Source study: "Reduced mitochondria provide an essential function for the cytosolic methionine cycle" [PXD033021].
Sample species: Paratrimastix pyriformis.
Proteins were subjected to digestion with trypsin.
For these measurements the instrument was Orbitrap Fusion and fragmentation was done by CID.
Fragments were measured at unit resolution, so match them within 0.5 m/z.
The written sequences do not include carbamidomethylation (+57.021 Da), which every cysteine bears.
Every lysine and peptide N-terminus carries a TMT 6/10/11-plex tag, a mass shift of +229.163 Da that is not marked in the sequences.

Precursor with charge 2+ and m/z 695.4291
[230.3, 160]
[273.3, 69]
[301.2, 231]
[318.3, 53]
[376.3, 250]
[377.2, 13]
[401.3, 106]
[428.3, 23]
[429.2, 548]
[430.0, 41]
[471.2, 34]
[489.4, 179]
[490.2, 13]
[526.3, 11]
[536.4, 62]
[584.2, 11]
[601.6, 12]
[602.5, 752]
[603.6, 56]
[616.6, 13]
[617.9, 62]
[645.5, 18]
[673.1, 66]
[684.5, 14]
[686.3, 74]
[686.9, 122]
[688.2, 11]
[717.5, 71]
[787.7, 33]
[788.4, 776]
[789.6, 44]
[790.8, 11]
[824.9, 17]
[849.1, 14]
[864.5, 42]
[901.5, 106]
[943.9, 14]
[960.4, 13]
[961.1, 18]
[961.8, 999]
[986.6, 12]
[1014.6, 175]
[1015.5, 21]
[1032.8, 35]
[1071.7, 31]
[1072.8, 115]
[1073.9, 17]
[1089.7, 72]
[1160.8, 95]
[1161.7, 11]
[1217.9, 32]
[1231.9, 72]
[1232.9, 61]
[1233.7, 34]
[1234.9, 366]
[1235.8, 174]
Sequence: AQPFDILK (99%)
Theoretical neutral mass: 1388.8433 Da
Precursor mass error: +0.2 ppm
Share of listed intensity explained: 71%
Bonds covered: 7 of 7
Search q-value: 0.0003
Source protein: DNA-directed RNA polymerase subunit beta (PAPYR_2188, A0ABQ8USS4)
Species: Paratrimastix pyriformis
Measured neutral mass: 1388.844 Da
Order taken from the database: none
Peaks accounted for:
y6+	961.8
b5+	788.4
y3+	602.5
b2+	429.2
y1+	376.3
b1+	301.2
y2+	489.4
b7+	1014.6
b6+	901.5
a2+	401.3
y7+	1089.7
y4+	717.5
a1+	273.3
y7-H2O++	536.4
y3+ iso1	603.6
y5+	864.5
b2+ iso1	430.0
y7-H2O+	1071.7
b7+ iso1	1015.5
y2+ iso1	490.2
y1+ iso1	377.2
b3+	526.3